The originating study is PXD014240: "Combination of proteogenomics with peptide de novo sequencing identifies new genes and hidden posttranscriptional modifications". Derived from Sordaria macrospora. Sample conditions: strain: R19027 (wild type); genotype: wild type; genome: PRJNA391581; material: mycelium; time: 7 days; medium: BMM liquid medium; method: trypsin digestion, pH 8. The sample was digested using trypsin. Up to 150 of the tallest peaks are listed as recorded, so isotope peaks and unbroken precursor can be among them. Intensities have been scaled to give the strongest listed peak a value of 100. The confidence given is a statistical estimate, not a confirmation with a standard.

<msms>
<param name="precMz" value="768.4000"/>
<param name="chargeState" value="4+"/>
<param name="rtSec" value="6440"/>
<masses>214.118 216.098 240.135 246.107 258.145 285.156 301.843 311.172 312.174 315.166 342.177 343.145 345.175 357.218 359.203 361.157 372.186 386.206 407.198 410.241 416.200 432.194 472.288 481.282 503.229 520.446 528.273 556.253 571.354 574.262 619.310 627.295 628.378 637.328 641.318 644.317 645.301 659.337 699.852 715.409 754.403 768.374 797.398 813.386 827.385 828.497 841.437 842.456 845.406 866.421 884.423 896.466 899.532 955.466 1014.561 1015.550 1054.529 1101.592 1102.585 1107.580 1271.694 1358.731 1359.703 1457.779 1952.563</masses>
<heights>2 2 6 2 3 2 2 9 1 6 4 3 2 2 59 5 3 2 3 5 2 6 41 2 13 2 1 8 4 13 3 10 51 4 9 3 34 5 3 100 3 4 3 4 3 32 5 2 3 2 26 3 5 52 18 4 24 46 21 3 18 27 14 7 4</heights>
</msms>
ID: MTQAAAAPAAAVSSAVSGAVSGISDAISGVLPSR
Estimated probability: 0.99
Modifications: none | Molecular formula: C129H220N38O46S | Theoretical neutral mass: 3069.5765 Da | Bond coverage: 21 of 33 | Protein match: Actin cytoskeleton-regulatory complex protein PAN1 (SMACR_05347, A0A8S8ZSI4)
Identified fragments: 359.203 y3+; 472.288 y4+; 571.354 y5+; 628.378 y6+; 715.409 y7+; 828.497 y8+; 899.532 y9+; 1014.561 y10+; 1101.592 y11+; 1271.694 y13+; 1358.731 y14+; 1457.779 y15+; 361.157 b3+; 432.194 b4+; 503.229 b5+; 574.262 b6+; 645.301 b7+; 813.386 b9+; 884.423 b10+; 955.466 b11+; 1054.529 b12+; 342.177 y3-NH3+; 343.145 b3-H2O+; 556.253 b6-H2O+; 627.295 b7-H2O+; 866.421 b10-H2O+; 214.118 AAA internal; 216.098 SGA internal; 240.135 AAP internal; 246.107 SSA internal; 258.145 AVS internal; 285.156 AAAA internal; 311.172 AAAP internal; 315.166 AVSG internal; 345.175 AVSS internal; 372.186 TQAA internal; 410.241 PAAAV internal; 312.174 AAAP internal isotope